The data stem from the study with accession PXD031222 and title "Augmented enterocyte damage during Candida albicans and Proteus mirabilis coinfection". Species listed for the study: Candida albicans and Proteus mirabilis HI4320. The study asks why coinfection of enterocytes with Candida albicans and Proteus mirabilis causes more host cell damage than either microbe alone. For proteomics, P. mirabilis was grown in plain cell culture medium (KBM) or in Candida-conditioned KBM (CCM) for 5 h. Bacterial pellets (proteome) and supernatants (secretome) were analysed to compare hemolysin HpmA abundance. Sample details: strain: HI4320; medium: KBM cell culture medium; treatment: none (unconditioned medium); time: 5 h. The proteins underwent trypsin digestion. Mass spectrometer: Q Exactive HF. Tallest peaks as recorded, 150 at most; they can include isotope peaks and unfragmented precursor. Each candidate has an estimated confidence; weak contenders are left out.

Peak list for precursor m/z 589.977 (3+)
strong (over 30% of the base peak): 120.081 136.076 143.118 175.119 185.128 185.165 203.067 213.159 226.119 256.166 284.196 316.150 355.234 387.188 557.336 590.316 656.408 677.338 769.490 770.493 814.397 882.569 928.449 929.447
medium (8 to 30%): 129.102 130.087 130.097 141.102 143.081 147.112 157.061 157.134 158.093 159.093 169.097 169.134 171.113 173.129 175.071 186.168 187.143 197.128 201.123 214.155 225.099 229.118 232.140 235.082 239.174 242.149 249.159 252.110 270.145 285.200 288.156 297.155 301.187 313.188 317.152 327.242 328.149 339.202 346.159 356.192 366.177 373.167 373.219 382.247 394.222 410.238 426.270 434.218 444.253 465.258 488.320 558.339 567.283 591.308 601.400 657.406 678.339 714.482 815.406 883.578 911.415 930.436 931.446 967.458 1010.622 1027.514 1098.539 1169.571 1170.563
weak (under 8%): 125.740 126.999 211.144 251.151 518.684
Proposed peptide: SDLAVIAAVNHSGVAMGR
Confidence in the match: high, 99%
Explained intensity: 36%; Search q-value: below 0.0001; Protein match: D-serine deaminase activator (LysR-family transcriptional regulator) (dsdC, B4EUC2); Position in protein: 241-258; Order not shown by the fragments: S1-D2, V5-I6, S12-V14, A15-M16
Fragment matches: b3 316.150, y7 677.338, y9 928.449, y8 814.397, b2 203.067, int. IAA 256.166, y1 175.119, y9 M+1 929.447, b4 387.188, int. LAV 284.196, int. AVIA 355.234, y7 M+1 678.339, int. AAVN 356.192, a2 175.071, y4 434.218, int. AAV 242.149, y12 1169.571, y10 1027.514, y8 M+1 815.406, y11 1098.539, y1-NH3 158.093, b3 M+1 317.152, y2 232.140, int. LAV M+1 285.200, a3 288.156, y3-NH3 346.159, y9-NH3 911.415
Likely also present: APQILVLAPTR/2 at m/z 589.87, with b2 169.097, b3 297.155, y3 373.219, b4 410.238, y5 557.336, y6 656.408, y7 769.490